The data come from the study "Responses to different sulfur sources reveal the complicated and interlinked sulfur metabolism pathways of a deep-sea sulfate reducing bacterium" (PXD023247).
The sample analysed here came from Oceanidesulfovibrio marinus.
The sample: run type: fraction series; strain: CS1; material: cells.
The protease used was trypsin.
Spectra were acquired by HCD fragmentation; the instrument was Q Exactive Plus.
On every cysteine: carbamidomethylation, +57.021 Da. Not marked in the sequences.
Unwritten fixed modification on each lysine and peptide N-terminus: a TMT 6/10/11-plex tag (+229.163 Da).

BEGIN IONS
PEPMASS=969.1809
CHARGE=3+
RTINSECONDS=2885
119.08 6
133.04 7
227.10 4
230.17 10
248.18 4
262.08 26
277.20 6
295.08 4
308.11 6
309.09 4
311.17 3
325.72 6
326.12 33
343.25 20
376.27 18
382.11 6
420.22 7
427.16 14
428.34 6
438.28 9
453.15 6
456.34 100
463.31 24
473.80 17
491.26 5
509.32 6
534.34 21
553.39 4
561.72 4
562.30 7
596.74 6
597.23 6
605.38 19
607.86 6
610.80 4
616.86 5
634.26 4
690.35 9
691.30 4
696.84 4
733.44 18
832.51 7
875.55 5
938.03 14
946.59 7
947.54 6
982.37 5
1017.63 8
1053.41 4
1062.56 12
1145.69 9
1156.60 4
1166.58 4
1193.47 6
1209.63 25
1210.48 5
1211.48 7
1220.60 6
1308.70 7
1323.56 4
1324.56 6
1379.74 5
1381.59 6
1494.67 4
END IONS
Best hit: LIPPPQAAQSM[Oxidation]M[Oxidation]AVFDDVQAASK
Match confidence: 99%
Chemical formula: C122[13C]8H211N29[15N]2O39S2; Calculated mass: 2904.5131 Da; Share of listed intensity explained: 56%; Cleavages seen: 17 of 22; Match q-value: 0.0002; Taxon: Oceanidesulfovibrio marinus; Measured neutral mass: 2904.521 Da; Order taken from the database: P4-Q6, S10-A13
Peak annotations: 376.27 = y1 | 463.31 = y2 | 534.34 = y3 | 605.38 = y4 | 733.44 = y5 | 832.51 = y6 | 947.54 = y7 | 1062.56 = y8 | 1209.63 = y9 | 1308.70 = y10 | 343.25 = b1 | 456.34 = b2 | 553.39 = b3 | 875.55 = b6 | 946.59 = b7 | 1017.63 = b8 | 1145.69 = b9 | 428.34 = a2 | 295.08 = internal M[Oxidation]M[Oxidation] | 382.11 = internal SM[Oxidation]M[Oxidation] | 420.22 = internal PPPQ | 453.15 = internal SM[Oxidation]M[Oxidation]A | 491.26 = internal PPPQA | 562.30 = internal PPPQAA | 230.17 = cleaved tag